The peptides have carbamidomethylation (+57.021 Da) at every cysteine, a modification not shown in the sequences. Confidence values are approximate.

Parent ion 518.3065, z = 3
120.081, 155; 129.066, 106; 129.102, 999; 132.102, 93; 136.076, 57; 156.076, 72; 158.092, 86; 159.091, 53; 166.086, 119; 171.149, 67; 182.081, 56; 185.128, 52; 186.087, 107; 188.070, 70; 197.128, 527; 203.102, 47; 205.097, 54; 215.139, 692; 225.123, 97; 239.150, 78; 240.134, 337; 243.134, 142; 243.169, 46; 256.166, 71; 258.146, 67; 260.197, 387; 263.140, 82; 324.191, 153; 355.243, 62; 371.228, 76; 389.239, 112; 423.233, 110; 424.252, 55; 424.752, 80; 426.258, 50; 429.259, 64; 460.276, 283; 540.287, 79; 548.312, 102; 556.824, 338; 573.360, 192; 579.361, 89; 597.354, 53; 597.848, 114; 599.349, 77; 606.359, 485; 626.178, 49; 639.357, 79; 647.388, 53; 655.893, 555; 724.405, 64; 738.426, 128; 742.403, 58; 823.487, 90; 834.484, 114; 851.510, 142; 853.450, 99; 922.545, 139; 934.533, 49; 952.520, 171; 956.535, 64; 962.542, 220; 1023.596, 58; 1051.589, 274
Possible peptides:
#1 EIVVRPTGQLAEKL (99%)
Mods: none | Calculated monoisotopic mass: 1551.8984 Da | Intensity explained: 53% | Bonds covered: 9 of 13 | Protein match: Zinc finger CCCH domain-containing protein 4 (ZC3H4, Q9UPT8) | Residues the ladder does not order: E1-I2, P6-Q9
What each peak is: y1 = 132.102 | internal GQ-CO = 158.092 | internal LA = 185.128 | internal GQ = 186.087 | a2 = 215.139 | b2-H2O = 225.123 | internal EK-H2O = 240.134 | b2 = 243.134 | y2-NH3 = 243.169 | internal EK = 258.146 | y2 = 260.197 | b3-H2O = 324.191 | internal VVR = 355.243 | y3-H2O = 371.228 | y3 = 389.239 | y4 = 460.276 | y10-NH3++ = 548.312 | y10++ = 556.824 | y5 = 573.360 | b5-H2O = 579.361 | y11-H2O++ = 597.354 | y11-NH3++ = 597.848 | y11++ = 606.359 | y12++ = 655.893 | b8-H2O = 834.484 | y9 = 956.535 | b9-H2O = 962.542

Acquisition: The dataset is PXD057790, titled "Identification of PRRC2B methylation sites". In terms of species, the sample is from Homo sapiens. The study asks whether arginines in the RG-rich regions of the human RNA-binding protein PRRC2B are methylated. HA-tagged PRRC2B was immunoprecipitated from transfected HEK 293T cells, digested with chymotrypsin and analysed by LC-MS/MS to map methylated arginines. Anti-HA immunoprecipitation from HEK 293T cells; S-trap digestion with chymotrypsin, reduction and alkylation, Oasis HLB cleanup; nanoAcquity nanoLC on Q Exactive Plus, DDA Top10; Proteome Discoverer search for arginine methylation. Experimental condition: strain: HEK 293T; extract: chymotrypsin digest. Proteins were digested with chymotrypsin. Fragmented by HCD.